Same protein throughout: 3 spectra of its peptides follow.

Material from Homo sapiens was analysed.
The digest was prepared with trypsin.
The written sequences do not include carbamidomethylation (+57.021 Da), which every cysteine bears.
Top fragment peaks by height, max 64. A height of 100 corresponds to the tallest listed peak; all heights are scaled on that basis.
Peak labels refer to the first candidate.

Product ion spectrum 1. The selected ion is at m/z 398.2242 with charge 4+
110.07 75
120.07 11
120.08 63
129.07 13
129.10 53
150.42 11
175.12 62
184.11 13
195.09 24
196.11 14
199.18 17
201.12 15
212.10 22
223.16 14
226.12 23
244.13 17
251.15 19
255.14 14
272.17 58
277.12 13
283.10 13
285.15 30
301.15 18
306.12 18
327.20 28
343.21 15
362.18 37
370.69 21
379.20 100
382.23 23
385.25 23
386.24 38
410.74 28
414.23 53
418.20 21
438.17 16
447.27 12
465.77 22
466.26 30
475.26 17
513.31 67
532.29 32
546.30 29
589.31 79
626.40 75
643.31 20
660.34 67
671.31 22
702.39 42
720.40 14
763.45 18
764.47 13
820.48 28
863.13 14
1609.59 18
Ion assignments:
110.07: Imm-H
175.12: y(1)
226.12: b(2)-H2O
244.13: b(2)
255.14: y(2)-NH3
272.17: y(2)
301.15: b(3)
382.23: y(6) 2+
385.25: y(3)
386.24: a(4)
410.74: y(7) 2+
414.23: b(4)
513.31: y(4)
532.29: y(9) 2+
626.40: y(5)
763.45: y(6)
820.48: y(7)
Sequence: DKGIIDQGHIQLPR
P(correct): 98%

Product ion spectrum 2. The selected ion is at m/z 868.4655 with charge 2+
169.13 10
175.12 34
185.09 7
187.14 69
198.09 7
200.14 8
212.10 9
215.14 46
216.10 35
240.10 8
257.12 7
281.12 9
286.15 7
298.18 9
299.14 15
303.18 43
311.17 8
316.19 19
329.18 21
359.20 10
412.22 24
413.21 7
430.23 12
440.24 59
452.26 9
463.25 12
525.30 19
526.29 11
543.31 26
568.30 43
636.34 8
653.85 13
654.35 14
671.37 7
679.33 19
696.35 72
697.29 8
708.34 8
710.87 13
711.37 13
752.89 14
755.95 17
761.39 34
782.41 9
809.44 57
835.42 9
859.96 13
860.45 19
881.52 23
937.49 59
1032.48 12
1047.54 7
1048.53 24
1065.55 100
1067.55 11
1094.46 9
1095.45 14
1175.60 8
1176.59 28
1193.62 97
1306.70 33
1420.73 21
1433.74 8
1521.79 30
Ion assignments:
175.12: y(1)
187.14: a(2)
198.09: int. TN-H2O
215.14: b(2)
216.10: int. TN
257.12: int. QQ
286.15: y(2)-NH3
298.18: b(3)-H2O
303.18: y(2)
311.17: int. ITN-H2O
316.19: b(3)
329.18: int. ITN
412.22: b(4)-H2O
413.21: b(4)-NH3
430.23: b(4)
440.24: y(3)
525.30: b(5)-H2O
526.29: b(5)-NH3
543.31: b(5)
568.30: y(4)
653.85: y(10) 2+
654.35: b(6)-NH3
671.37: b(6)
679.33: y(5)-NH3
696.35: y(5)
710.87: y(11) 2+
711.37: y(11) 2+ isotope
752.89: y(12)-NH3 2+
761.39: y(12) 2+
782.41: b(7)-NH3
809.44: y(6)
859.96: precursor-NH3 2+
860.45: precursor-NH3 2+ isotope
937.49: y(7)
1048.53: y(8)-NH3
1065.55: y(8)
1176.59: y(9)-NH3
1193.62: y(9)
1306.70: y(10)
1420.73: y(11)
1433.74: b(12)
1521.79: y(12)
Sequence: TITNLQQQIQQHQR
P(correct): 99%

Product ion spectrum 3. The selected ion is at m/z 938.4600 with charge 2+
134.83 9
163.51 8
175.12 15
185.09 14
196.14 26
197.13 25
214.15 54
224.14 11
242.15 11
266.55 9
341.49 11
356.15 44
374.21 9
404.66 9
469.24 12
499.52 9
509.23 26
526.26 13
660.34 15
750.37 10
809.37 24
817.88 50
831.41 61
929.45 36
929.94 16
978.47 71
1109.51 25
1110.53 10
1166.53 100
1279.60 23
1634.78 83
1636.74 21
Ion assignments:
175.12: y(1)
185.09: int. PS
214.15: a(2)
224.14: b(2)-H2O
242.15: b(2)
356.15: int. PSGN
374.21: y(3)
469.24: int. PSGNL
526.26: int. PSGNLG
660.34: y(7)
809.37: y(17)-NH3 2+
817.88: y(17) 2+
831.41: y(9)
929.45: precursor-H2O 2+
929.94: precursor-NH3 2+
978.47: y(10)
1109.51: y(11)
1166.53: y(12)
1279.60: y(13)
1634.78: y(17)
Sequence: QIPSGNLGMFGNSGAAQAR
P(correct): 99%

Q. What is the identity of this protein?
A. Trinucleotide repeat-containing gene 6C protein (TNRC6C, Q9HCJ0).